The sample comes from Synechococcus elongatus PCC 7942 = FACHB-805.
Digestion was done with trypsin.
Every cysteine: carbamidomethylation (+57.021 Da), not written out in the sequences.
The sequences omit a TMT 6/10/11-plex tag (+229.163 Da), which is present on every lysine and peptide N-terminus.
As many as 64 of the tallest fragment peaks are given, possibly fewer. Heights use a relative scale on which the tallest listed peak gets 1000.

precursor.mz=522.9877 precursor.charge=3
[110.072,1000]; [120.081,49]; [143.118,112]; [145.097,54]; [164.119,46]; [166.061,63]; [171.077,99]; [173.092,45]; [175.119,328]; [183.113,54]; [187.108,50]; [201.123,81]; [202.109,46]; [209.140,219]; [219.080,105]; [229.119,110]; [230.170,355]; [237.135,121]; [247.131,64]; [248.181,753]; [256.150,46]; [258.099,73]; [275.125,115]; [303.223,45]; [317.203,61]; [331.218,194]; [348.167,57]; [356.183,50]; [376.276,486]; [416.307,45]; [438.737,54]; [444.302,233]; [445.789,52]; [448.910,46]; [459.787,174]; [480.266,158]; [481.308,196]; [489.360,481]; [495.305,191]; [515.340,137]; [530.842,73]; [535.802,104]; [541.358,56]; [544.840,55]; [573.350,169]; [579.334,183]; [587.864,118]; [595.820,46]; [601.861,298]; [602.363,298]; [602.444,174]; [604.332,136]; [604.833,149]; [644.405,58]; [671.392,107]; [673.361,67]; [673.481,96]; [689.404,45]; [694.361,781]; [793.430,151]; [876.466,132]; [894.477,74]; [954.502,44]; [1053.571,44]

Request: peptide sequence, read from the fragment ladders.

The precursor's neutral mass is 1565.941 Da, given m/z 522.9877 and charge 3+.

y series, C-terminal end first, starting from the mass of water plus a proton (19.018):
y1 376.276: +357.258 = K(+229.16)
y2 489.360: +113.084 = L/I
y3 602.444: +113.084 = L/I
y4 673.481: +71.037 = A
MH+ - last y ion: 893.47 = an unassigned stretch

b ladder (N-terminus first), start = proton (1.007):
b1 317.203: +316.196 = S with the terminal +229.16
b2 480.266: +163.063 = Y
b3 579.334: +99.068 = V
b4 694.361: +115.027 = D
b5 793.430: +99.069 = V
b6 894.477: +101.047 = T

Peptide: SYVDVTALLK | calculated mass: 1565.943 Da. The steps do not tell L from I, so the letters chosen there are not shown by the ladders.

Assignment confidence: 99%
Interpreted peaks: whole tag (230.170) | b1 (317.203) | y1 (376.276) | b2 (480.266) | y2 (489.360) | b3 (579.334) | y3 (602.444) | y4 (673.481) | b4 (694.361) | b5 (793.430) | b6-H2O (876.466) | b6 (894.477)